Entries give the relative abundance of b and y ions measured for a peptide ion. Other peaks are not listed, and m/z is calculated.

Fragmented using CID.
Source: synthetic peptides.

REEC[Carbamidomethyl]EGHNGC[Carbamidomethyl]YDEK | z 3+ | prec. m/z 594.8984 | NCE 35
[276.155, 14] y2,
[286.151, 1] b2,
[288.116, 1] b4++,
[381.148, 1] b6++,
[391.182, 1] y3,
[415.194, 2] b3,
[443.174, 1] y7++,
[449.677, 8] b7++,
[506.699, 12] b8++,
[511.703, 2] y8++,
[535.209, 2] b9++,
[540.214, 9] y9++,
[554.246, 1] y4,
[575.224, 3] b4,
[615.225, 4] b10++,
[684.751, 1] y11++,
[696.756, 3] b11++,
[704.267, 8] b5,
[714.276, 1] y5,
[749.272, 1] y12++,
[754.270, 100] b12++,
[761.288, 7] b6,
[771.298, 7] y6,
[813.793, 1] y13++,
[818.791, 13] b13++,
[885.341, 10] y7,
[898.347, 5] b7,
[1012.390, 1] b8,
[1022.400, 1] y8,
[1069.412, 1] b9,
[1079.421, 1] y9,
[1208.464, 1] y10,
[1229.442, 1] b10

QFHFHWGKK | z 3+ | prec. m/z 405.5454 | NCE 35
[138.108, 1] y2++,
[147.113, 19] y1,
[259.658, 16] y4++,
[275.208, 1] y2,
[276.134, 4] b2,
[280.634, 1] b4++,
[328.187, 14] y5++,
[332.229, 11] y3,
[349.164, 10] b5++,
[401.722, 18] y6++,
[413.193, 1] b3,
[442.204, 3] b6++,
[470.251, 46] y7++,
[470.714, 46] b7++,
[518.309, 34] y4,
[534.762, 100] b8++,
[543.785, 15] y8++,
[560.262, 1] b4,
[655.367, 3] y5,
[697.320, 2] b5,
[802.436, 1] y6,
[883.400, 1] b6,
[940.421, 1] b7

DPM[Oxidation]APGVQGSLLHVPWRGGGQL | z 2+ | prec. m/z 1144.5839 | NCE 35
[360.122, 1] b3,
[374.203, 1] y4,
[431.159, 1] b4,
[431.225, 1] y5,
[528.212, 1] b5,
[585.234, 1] b6,
[587.326, 1] y6,
[610.338, 1] y11++,
[660.324, 1] b13++,
[684.302, 1] b7,
[710.396, 1] y13++,
[738.907, 1] y14++,
[758.385, 1] b15++,
[773.405, 1] y7,
[802.936, 1] y15++,
[812.361, 1] b8,
[851.424, 1] b16++,
[852.471, 1] y16++,
[869.382, 1] b9,
[870.458, 50] y8,
[880.981, 1] y17++,
[929.475, 22] b17++,
[929.508, 22] y18++,
[956.414, 2] b10,
[965.026, 17] y19++,
[969.526, 10] y9,
[986.497, 1] b19++,
[1015.007, 1] b20++,
[1038.544, 6] y20++,
[1069.498, 3] b11,
[1079.036, 4] b21++,
[1087.070, 100] y21++,
[1106.585, 9] y10,
[1182.582, 2] b12,
[1219.669, 4] y11,
[1319.641, 5] b13,
[1332.754, 1] y12,
[1418.710, 18] b14,
[1419.786, 7] y13,
[1476.807, 5] y14,
[1515.762, 1] b15,
[1604.866, 3] y15,
[1701.842, 1] b16,
[1703.934, 1] y16,
[1760.955, 1] y17,
[1857.943, 4] b17,
[1858.008, 4] y18,
[1929.045, 2] y19